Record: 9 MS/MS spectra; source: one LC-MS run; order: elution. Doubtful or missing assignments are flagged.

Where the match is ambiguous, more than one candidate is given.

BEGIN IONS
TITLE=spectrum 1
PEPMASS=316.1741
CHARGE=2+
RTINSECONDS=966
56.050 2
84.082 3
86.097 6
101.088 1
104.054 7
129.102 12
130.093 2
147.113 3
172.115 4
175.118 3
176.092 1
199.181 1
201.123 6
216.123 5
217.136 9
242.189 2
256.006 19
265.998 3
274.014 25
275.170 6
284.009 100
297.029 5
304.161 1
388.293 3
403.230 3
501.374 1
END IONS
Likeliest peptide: no peptide assigned
Observed mass: 630.334 Da

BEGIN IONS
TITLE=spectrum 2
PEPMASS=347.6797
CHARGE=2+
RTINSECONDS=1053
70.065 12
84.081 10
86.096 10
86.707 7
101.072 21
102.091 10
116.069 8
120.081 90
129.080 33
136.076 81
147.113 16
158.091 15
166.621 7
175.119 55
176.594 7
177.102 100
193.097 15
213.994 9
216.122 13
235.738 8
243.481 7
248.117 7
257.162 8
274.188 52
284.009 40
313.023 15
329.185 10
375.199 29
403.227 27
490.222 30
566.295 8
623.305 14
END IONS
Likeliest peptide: no peptide assigned
Observed mass: 693.345 Da

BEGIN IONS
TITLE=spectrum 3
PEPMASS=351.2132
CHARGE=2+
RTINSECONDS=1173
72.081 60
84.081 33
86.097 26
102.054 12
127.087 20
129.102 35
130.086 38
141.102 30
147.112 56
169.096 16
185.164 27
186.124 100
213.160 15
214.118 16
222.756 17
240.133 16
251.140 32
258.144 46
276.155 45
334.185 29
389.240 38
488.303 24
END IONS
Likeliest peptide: no confident match
Observed mass: 700.412 Da

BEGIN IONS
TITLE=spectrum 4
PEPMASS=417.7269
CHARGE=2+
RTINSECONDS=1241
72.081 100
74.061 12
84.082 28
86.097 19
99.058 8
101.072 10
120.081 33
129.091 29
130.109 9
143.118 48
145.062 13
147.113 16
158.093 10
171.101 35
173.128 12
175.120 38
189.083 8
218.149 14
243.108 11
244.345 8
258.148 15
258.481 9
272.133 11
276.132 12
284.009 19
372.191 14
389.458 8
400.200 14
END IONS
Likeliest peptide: unassigned
Observed mass: 833.439 Da

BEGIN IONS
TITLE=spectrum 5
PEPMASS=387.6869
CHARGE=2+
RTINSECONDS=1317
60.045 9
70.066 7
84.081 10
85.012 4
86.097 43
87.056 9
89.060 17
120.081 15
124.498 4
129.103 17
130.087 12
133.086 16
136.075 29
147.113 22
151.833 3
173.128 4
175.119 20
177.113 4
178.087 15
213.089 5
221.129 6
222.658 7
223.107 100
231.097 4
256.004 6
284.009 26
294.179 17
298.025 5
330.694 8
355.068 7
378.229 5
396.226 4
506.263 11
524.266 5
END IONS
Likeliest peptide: not identified
Observed mass: 773.359 Da

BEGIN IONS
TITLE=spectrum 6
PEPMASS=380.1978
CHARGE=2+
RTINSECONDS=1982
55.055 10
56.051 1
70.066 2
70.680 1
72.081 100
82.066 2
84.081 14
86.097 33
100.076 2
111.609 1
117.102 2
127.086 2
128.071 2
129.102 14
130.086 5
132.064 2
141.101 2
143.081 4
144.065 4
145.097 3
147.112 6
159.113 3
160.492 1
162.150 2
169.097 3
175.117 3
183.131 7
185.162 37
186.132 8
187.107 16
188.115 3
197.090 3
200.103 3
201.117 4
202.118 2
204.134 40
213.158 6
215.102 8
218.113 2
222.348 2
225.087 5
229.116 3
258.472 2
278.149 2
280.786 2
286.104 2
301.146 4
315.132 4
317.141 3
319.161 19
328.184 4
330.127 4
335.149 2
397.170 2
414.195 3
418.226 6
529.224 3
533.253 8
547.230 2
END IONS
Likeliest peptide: not identified
Observed mass: 758.381 Da

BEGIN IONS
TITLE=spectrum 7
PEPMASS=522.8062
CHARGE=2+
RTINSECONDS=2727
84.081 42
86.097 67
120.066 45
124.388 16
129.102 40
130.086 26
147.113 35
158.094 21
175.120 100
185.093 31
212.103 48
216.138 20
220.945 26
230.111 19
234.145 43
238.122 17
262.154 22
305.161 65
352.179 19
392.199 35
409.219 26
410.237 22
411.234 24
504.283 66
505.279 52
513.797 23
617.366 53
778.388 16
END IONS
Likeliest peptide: QTVVINGVSK
Certainty: 90%
Bond coverage: 5 of 9
Observed mass: 1043.598 Da
Assigned peaks:
imm. K-17	84.08
imm. L/I	86.10
y1-18	129.10
y1-17	130.09
y1	147.11
b2-18	212.10
y2-18	216.14
b2	230.11
y2	234.15
b4-18	410.24
y5	504.28
p-18^2	513.80
y6	617.37

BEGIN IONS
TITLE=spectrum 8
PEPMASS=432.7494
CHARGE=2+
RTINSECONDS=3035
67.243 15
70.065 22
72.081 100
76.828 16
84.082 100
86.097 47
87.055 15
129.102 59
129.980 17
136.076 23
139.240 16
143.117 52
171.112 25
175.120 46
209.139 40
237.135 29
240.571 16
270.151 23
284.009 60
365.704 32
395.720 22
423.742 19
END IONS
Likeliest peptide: unidentified
Observed mass: 863.484 Da

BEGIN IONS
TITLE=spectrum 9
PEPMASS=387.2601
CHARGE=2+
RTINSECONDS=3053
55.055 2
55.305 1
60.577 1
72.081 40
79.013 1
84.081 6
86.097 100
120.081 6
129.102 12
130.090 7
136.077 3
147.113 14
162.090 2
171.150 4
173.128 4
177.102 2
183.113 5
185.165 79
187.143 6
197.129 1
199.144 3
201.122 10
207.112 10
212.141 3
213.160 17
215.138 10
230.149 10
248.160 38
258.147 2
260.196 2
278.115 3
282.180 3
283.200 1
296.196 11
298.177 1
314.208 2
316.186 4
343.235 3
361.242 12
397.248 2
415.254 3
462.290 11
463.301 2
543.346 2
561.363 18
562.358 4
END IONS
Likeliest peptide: LVVTLTK
Certainty: 85%
Bond coverage: 5 of 6
Observed mass: 772.506 Da
Assigned peaks:
imm. V	72.08
imm. K-17	84.08
imm. L/I	86.10
y1-18	129.10
y1	147.11
int(VV-28)	171.15
int(VT-28)	173.13
int(VT-18)	183.11
a2	185.17
int(TL-28)	187.14
int(TL-18)	197.13
int(VV)	199.14
int(VT)	201.12
b2	213.16
int(TL)	215.14
y2-18	230.15
y2	248.16
int(VTL-18)	296.20
int(TLT-18)	298.18
int(VTL)	314.21
int(TLT)	316.19
y3-18	343.24
y3	361.24
int(VTLT)	415.25
y4	462.29
y5-18	543.35
y5	561.36

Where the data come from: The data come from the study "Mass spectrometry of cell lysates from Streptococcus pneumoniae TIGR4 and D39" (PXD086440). Organisms in this study: Streptococcus pneumoniae TIGR4 and Streptococcus pneumoniae D39. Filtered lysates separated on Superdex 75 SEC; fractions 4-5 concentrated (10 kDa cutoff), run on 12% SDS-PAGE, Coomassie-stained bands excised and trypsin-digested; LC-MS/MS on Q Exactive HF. Conditions of this sample: strain: D39; genotype: wild type; material: cell lysate; extract: size-exclusion fractions 4-5, >10 kDa, SDS-PAGE band. The protein sample was treated with trypsin for digestion. Instrument for these spectra: Q Exactive HF.